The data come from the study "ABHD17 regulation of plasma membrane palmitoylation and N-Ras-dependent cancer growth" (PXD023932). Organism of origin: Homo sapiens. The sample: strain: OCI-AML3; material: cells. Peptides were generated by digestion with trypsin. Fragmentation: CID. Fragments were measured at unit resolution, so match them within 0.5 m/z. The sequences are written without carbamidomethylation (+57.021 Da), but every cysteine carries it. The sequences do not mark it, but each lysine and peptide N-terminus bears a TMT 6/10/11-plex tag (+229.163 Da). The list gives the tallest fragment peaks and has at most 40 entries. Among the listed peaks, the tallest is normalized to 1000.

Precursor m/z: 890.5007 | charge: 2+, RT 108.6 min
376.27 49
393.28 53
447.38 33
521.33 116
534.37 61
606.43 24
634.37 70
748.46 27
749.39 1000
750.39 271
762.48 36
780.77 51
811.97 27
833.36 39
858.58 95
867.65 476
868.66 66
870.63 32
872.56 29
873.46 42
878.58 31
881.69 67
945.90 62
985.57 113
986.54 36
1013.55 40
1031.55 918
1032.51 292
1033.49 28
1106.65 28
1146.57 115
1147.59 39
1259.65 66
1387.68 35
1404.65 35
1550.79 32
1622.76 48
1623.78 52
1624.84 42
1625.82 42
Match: YQLDPTAS(+27.99)ISAK [0.80]
Measured neutral mass: 1778.987 Da
Annotation: 376.27 y1; 393.28 b1; 447.38 y2; 521.33 b2; 534.37 y3; 606.43 a3; 634.37 b3; 749.39 b4; 750.39 b4+i; 762.48 y5; 833.36 y6; 881.69 precursor-H2O^2; 1013.55 y8-H2O; 1031.55 y8; 1032.51 y8+i; 1146.57 y9; 1147.59 y9+i; 1259.65 y10; 1404.65 b11